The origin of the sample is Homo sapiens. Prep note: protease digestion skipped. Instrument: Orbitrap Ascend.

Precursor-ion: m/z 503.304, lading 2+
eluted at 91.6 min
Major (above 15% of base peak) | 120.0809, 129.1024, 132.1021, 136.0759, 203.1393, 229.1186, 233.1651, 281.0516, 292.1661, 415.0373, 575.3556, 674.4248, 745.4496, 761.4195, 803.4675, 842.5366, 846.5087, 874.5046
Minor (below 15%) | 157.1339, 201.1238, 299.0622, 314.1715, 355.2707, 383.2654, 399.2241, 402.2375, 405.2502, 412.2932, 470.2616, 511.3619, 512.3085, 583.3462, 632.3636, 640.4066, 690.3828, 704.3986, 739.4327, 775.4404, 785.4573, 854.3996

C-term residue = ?
That is leucine or isoleucine (L/I).

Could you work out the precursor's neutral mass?
A neutral mass of 1004.593 Da follows from (m/z − 1.00728) × 2.

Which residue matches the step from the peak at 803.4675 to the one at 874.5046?
Subtraction gives 71.0371, which matches the residue mass of alanine (A) (71.0371).

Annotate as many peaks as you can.
803.4675 -> b7; 874.5046 -> b8; 203.1393 -> y2; 132.1021 -> y1; 674.4248 -> b6; 292.1661 -> b2; 136.0759 -> immonium Y; 575.3556 -> b5; 842.5366 -> y8; 846.5087 -> a8; 229.1186 -> int. VE; 785.4573 -> b7-18; 583.3462 -> y6-18; 405.2502 -> b3; 399.2241 -> int. GLVE; 383.2654 -> int. IGLV; 402.2375 -> b7^2; 412.2932 -> int. KIGL; 314.1715 -> y3-18; 201.1238 -> int. VE-28

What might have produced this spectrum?
YKIGLVEAL
Match probability: 0.99
Next best: none